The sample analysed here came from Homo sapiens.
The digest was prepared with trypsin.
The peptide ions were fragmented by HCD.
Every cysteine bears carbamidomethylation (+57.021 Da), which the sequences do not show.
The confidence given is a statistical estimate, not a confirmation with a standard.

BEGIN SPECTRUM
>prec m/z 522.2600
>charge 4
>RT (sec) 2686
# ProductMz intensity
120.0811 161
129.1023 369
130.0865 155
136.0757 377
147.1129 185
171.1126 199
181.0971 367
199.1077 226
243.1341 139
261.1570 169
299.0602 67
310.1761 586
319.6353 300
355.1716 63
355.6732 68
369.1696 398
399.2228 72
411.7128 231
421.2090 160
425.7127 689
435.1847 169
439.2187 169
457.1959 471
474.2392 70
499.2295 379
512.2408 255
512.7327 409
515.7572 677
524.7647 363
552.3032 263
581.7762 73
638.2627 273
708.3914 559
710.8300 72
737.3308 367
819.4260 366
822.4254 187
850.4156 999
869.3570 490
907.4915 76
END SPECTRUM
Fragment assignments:
850.42  b7
425.71  b7²⁺
515.76  b9-H2O²⁺
310.18  y2
708.39  y6
369.17  b6²⁺
136.08  Imm-Y
129.10  y1-H2O
181.10  int. PT-H2O
737.33  b6
819.43  y7-NH3
524.76  b9²⁺
319.64  b5²⁺
638.26  b5
552.30  y4
199.11  int. PT
171.11  int. PT-CO
822.43  a7
147.11  y1
439.22  y3
421.21  y3-H2O
130.09  y1-NH3
243.13  int. IE
907.49  y8
399.22  int. GVIE
474.24  b8²⁺
Leading candidate: NRHN(+0.98)DVIPTMAQGVIEYK
Reliability: about even
Alternative assignments: N(+0.98)RHNDVIPTMAQGVIEYK (about even)
Protein: [Pyruvate dehydrogenase (acetyl-transferring)] kinase isozyme 1, mitochondrial (PDK1, Q15118) | Residues: 147-164 | Species: Homo sapiens | Precursor neutral mass: 2085.011 Da